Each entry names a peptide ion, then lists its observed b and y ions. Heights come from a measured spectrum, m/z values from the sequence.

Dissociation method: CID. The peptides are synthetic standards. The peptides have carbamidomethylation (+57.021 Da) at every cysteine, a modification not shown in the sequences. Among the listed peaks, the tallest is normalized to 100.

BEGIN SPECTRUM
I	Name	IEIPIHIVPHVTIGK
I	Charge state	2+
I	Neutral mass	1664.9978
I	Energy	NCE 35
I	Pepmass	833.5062
243.134 [4] b2
317.218 [2] y3
356.218 [4] b3
376.227 [2] y7++
418.266 [13] y4
425.761 [2] y8++
453.271 [4] b4
458.287 [2] b8++
482.303 [3] y9++
506.813 [1] b9++
517.334 [5] y5
550.832 [23] y10++
566.355 [3] b5
575.343 [5] b10++
607.374 [4] y11++
624.877 [7] b11++
654.393 [6] y6
655.901 [100] y12++
675.401 [19] b12++
703.414 [27] b6
712.443 [95] y13++
731.943 [6] b13++
751.446 [55] y7
760.453 [13] b14++
776.964 [13] y14++
816.498 [37] b7
850.515 [34] y8
915.566 [26] b8
963.599 [26] y9
1012.619 [3] b9
1100.657 [22] y10
1149.678 [7] b10
1213.742 [2] y11
1248.746 [20] b11
1310.794 [17] y12
1349.794 [2] b12
1423.878 [1] y13
1462.878 [2] b13
1519.900 [3] b14
END SPECTRUM

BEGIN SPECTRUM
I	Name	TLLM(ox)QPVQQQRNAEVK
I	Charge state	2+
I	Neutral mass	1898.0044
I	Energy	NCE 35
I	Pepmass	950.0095
328.223 [4] b3
375.224 [4] y3
446.261 [23] y4
475.258 [10] b4
560.304 [6] y5
600.328 [2] y10++
603.317 [7] b5
648.855 [12] y11++
670.361 [4] b11++
700.370 [3] b6
712.884 [10] y12++
716.405 [15] y6
727.383 [15] b12++
762.901 [14] b13++
786.402 [29] y13++
799.438 [10] b7
827.422 [32] b14++
842.944 [49] y14++
844.464 [28] y7
876.957 [28] b15++
899.486 [9] y15++
927.497 [100] b8
972.522 [17] y8
1055.555 [8] b9
1100.581 [26] y9
1183.614 [9] b10
1199.649 [6] y10
1296.702 [99] y11
1339.715 [8] b11
1424.760 [15] y12
1453.758 [30] b12
1524.795 [13] b13
1571.796 [3] y13
1653.838 [43] b14
1684.880 [1] y14
1752.906 [8] b15
END SPECTRUM

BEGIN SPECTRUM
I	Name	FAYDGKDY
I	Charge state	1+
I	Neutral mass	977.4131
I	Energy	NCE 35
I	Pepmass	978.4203
297.108 [1] y2
382.176 [4] b3
425.203 [7] y3
482.225 [28] y4
497.203 [20] b4
554.225 [13] b5
597.251 [19] y5
682.320 [38] b6
760.315 [32] y6
797.346 [100] b7
831.352 [3] y7
END SPECTRUM

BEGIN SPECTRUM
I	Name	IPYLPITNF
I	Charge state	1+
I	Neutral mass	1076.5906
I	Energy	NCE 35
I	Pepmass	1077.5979
374.207 [12] b3
381.177 [7] y3
487.292 [9] b4
494.261 [1] y4
584.344 [15] b5
591.314 [100] y5
697.428 [30] b6
704.398 [27] y6
798.476 [9] b7
867.461 [3] y7
912.519 [16] b8
964.514 [10] y8
END SPECTRUM

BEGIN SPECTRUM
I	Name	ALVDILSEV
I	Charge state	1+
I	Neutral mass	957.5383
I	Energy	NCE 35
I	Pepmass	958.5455
399.224 [2] b4
447.245 [1] y4
512.308 [13] b5
560.329 [3] y5
625.392 [20] b6
675.356 [3] y6
712.424 [18] b7
774.424 [1] y7
841.467 [100] b8
END SPECTRUM

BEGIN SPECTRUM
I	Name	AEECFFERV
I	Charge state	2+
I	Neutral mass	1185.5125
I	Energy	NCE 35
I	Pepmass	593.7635
201.087 [11] b2
274.187 [18] y2
275.653 [1] y4++
330.130 [7] b3
349.187 [1] y5++
403.230 [21] y3
429.202 [2] y6++
490.160 [11] b4
493.724 [27] y7++
535.224 [100] b8++
550.298 [32] y4
558.245 [3] y8++
637.229 [9] b5
697.367 [26] y5
784.297 [8] b6
857.397 [26] y6
913.340 [9] b7
986.440 [25] y7
1069.441 [2] b8
1115.483 [1] y8
END SPECTRUM